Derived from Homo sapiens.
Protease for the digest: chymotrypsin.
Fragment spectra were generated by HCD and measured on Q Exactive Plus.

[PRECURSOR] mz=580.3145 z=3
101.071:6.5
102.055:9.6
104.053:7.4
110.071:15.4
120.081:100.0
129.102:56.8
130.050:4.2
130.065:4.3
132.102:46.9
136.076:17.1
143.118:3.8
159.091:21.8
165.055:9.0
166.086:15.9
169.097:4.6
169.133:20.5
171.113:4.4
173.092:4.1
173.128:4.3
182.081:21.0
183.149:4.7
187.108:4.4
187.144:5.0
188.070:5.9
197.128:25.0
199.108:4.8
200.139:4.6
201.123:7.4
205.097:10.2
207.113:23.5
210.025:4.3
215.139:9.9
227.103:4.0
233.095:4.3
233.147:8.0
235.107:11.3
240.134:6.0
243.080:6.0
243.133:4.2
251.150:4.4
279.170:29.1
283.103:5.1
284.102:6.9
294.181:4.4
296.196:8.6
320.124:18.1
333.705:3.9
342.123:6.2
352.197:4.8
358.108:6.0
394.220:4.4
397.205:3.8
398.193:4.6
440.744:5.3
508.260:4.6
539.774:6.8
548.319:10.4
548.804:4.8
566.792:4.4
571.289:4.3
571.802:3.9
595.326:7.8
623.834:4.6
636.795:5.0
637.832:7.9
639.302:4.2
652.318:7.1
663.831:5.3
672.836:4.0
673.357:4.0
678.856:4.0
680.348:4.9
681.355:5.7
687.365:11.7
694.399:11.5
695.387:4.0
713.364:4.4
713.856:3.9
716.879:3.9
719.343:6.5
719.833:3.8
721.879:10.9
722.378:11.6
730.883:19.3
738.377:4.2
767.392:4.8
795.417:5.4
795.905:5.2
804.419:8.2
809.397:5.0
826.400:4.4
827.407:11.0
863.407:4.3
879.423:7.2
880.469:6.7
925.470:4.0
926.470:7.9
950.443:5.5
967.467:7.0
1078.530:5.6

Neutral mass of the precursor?
1737.922 Da [(m/z − 1.00728) × 3].

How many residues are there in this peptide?
Its length is 16 residues.

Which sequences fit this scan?
KQHNSGPNSKPVVSFI
Reliability: 0.99

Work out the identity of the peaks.
* 101.071 = imm. Q
* 110.071 = imm. H
* 120.081 = b(2)-H2O^2
* 132.102 = y(1)
* 240.134 = b(2)-NH3
* 279.170 = y(2)
* 296.196 = int PVV
* 394.220 = b(3)
* 508.260 = b(4)
* 539.774 = b(10)^2
* 637.832 = b(12)^2
* 652.318 = b(6)
* 673.357 = y(13)^2
* 678.856 = b(13)-NH3^2
* 687.365 = b(13)^2
* 721.879 = b(14)-H2O^2
* 722.378 = b(14)-NH3^2
* 730.883 = b(14)^2
* 795.417 = b(15)-H2O^2
* 795.905 = b(15)-NH3^2
* 804.419 = b(15)^2
* 863.407 = b(8)
* 950.443 = b(9)
* 1078.530 = b(10)

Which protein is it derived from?
Succinate--CoA ligase [ADP/GDP-forming] subunit alpha, mitochondrial (SUCLG1, P53597), residues 271 to 286.